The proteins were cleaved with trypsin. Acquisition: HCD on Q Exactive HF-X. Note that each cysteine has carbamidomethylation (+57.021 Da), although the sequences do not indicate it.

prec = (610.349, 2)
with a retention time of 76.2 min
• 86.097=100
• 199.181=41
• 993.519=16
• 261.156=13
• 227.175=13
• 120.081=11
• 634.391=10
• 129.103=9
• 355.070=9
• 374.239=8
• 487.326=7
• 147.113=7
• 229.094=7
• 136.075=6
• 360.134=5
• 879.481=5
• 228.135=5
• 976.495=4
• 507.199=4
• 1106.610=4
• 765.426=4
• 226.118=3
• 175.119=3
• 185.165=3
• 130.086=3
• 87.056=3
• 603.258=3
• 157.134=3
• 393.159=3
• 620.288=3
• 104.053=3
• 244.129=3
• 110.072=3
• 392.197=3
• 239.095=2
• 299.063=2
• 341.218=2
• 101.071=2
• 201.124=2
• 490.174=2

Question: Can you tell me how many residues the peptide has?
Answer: The peptide has 10 residues.

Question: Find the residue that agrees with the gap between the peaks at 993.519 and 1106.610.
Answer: Here the gap is 113.091, a match for leucine or isoleucine (L/I) with its residue mass of 113.084.

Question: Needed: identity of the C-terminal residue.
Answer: Lysine, symbol K.

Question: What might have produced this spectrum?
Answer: ILNNMFLLNK
Estimated confidence: very high
Close rivals: none

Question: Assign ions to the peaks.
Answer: immonium L/I (86.097) | immonium N (87.056) | immonium M (104.053) | immonium F (120.081) | y1-H2O (129.103) | y1-NH3 (130.086) | y1 (147.113) | a2 (199.181) | b2 (227.175) | internal-LN (228.135) | internal-NN (229.094) | y2-NH3 (244.129) | y2 (261.156) | b3 (341.218) | internal-NNM (360.134) | y3 (374.239) | internal-NMF (393.159) | y4 (487.326) | internal-NNMF (507.199) | y5 (634.391) | y6 (765.426) | y7 (879.481) | y8-NH3 (976.495) | y8 (993.519) | y9 (1106.610)

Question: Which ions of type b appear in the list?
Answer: b2 and b3.

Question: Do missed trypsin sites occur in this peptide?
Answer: There are none.